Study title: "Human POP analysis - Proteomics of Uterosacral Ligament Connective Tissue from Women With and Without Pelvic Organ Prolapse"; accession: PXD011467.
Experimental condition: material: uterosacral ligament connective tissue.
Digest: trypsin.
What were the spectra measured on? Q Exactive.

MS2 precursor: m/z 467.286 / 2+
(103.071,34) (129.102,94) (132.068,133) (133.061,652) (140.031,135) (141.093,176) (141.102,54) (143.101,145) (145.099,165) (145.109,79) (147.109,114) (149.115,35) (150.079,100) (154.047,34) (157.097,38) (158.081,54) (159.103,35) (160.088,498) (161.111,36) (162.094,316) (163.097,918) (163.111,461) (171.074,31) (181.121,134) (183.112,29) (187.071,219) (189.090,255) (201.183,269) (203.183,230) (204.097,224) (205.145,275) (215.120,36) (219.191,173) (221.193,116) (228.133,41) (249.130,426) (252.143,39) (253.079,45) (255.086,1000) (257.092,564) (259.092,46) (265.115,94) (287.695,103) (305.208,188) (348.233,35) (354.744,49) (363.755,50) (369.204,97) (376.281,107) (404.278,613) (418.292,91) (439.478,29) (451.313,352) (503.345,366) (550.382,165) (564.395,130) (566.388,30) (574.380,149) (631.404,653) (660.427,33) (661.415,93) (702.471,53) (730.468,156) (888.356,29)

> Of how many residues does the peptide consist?
7 residues in total.

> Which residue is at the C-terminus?
N = asparagine.

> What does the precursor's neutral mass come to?
Subtract 1.00728 from the m/z and multiply the result by 2: 932.557 Da.

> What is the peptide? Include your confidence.
(+304.21)-VVAGVAN, near certain

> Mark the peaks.
133.061 y1
187.071 y2-NH3
204.097 y2
228.133 VAG internal
305.208 whole tag
376.281 a1
404.278 b1
503.345 b2
574.380 b3
631.404 b4
702.471 a5
730.468 b5

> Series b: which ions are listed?
b1, b2, b3, b4 and b5.